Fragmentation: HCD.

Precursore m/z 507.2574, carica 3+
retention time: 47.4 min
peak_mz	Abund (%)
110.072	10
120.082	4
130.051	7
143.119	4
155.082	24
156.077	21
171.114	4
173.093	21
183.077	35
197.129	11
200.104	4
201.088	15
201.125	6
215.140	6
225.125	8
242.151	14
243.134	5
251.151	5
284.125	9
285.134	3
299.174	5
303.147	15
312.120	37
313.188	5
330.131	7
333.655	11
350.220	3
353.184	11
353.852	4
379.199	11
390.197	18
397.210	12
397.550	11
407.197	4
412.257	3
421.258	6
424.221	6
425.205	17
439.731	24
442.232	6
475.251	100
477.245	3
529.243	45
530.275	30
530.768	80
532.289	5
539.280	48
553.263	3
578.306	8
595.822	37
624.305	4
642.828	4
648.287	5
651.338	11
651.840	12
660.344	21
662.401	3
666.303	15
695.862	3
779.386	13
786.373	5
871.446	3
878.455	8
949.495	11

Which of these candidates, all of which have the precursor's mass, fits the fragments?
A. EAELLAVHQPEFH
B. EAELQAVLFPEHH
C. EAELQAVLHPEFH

Answer: C

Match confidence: near certain
Matched peaks: y8(2+) at 475.251 | y9-NH3(2+) at 530.768 | y9(2+) at 539.280 | y4 at 529.243 | b3-H2O at 312.120 | y10(2+) at 595.822 | b2-H2O at 183.077 | y9-H2O(2+) at 530.275 | y7(2+) at 439.731 | y11(2+) at 660.344 | y1 at 156.077 | a2 at 173.093 | y6(2+) at 390.197 | b4-H2O at 425.205 | y5 at 666.303 | y2 at 303.147 | b2 at 201.088 | internal LQ at 242.151 | y6 at 779.386 | y11-H2O(2+) 13C at 651.840 | y8 at 949.495 | y10(3+) at 397.550 | y5(2+) at 333.655 | y11-H2O(2+) at 651.338 | Imm-H at 110.072 | y7 at 878.455 | internal EL-H2O at 225.125 | b3 at 330.131 | internal EL-CO at 215.140 | internal AVLH at 421.258 | internal AELQ at 442.232 | internal EL at 243.134 | internal LH at 251.151 | internal QAV at 299.174 | internal LQA at 313.188 | y5-H2O at 648.287 | internal AV at 171.114 | b6-H2O at 624.305 | internal AV-CO at 143.119 | internal QA at 200.104 | Imm-F at 120.082 | y12(2+) at 695.862 | b5-H2O at 553.263 | internal LQAV at 412.257 | internal VLH at 350.220 | internal LHPE at 477.245 | y2-H2O at 285.134